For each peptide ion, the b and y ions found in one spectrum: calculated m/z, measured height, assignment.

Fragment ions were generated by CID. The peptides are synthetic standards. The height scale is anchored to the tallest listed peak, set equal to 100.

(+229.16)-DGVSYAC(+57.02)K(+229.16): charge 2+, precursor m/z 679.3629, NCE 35
1013.529 [100] y7 | 857.439 [72] y5 | 345.197 [68] b1 | 607.344 [40] y3 | 501.287 [37] b3 | 536.306 [34] y2 | 770.407 [26] y4 | 402.219 [25] b2
588.319 [24] b4 | 822.419 [23] b6 | 376.276 [20] y1 | 751.382 [19] b5 | 982.450 [11] b7 | 956.507 [9] y6 | 478.757 [1] y6^2

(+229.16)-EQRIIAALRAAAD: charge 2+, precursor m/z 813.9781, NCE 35
756.457 [100] b4 | 747.459 [15] b12^2 | 634.875 [14] y12^2 | 640.904 [6] b9^2 | 711.941 [4] b11^2 | 616.341 [3] y6 | 676.422 [3] b10^2 | 758.416 [3] y8
984.584 [3] y10 | 643.372 [2] b3 | 871.500 [2] y9 | 359.213 [1] b1 | 562.853 [1] b8^2 | 687.378 [1] y7 | 869.541 [1] b5 | 1011.615 [1] b7
1124.699 [1] b8

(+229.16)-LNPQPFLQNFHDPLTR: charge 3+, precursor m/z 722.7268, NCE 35
486.303 [100] y4 | 840.938 [97] b12^2 | 682.409 [66] b4 | 457.297 [25] b2 | 999.501 [21] y8 | 738.389 [17] y6 | 926.530 [16] b6 | 601.330 [14] y5
742.886 [14] y12^2 | 1039.614 [13] b7 | 885.458 [11] y7 | 783.425 [10] b11^2 | 1127.559 [9] y9 | 343.254 [6] b1 | 620.825 [6] y10^2 | 1167.672 [6] b8
946.007 [5] b14^2 | 1428.784 [5] b10 | 369.698 [4] y6^2 | 500.254 [4] y8^2 | 855.442 [4] y14^2 | 912.463 [4] y15^2 | 443.233 [3] y7^2 | 996.531 [3] b15^2
1240.643 [3] y10 | 1281.715 [3] b9 | 1484.765 [3] y12 | 554.350 [2] b3 | 564.283 [2] y9^2 | 694.359 [2] y11^2 | 389.251 [1] y3

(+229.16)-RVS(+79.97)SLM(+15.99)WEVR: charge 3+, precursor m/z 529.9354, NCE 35
657.809 [100] b8^2 | 274.187 [75] y2 | 500.248 [36] b6^2 | 589.309 [19] y4 | 485.340 [18] b2 | 707.344 [18] b9^2 | 426.731 [16] b5^2 | 736.345 [15] y5
175.119 [11] y1 | 403.230 [10] y3 | 468.734 [10] y7^2 | 593.288 [7] b7^2 | 936.461 [7] y7 | 193.639 [6] b1^2 | 326.673 [6] b3^2 | 368.676 [5] y5^2
386.271 [5] b1 | 652.338 [4] b3 | 601.767 [3] y9^2 | 849.429 [3] y6 | 370.189 [2] b4^2 | 552.233 [2] y8^2 | 852.454 [2] b5 | 739.370 [1] b4

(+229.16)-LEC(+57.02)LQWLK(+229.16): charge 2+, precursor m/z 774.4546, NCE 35
873.470 [100] b5 | 675.439 [90] y3 | 376.276 [87] y1 | 1172.634 [73] b7 | 1059.549 [66] b6 | 472.297 [63] b2 | 489.360 [63] y2 | 1076.612 [61] y6
1205.655 [55] y7 | 632.328 [46] b3 | 745.412 [45] b4 | 803.498 [43] y4 | 916.582 [27] y5 | 343.254 [26] b1 | 402.252 [1] y4^2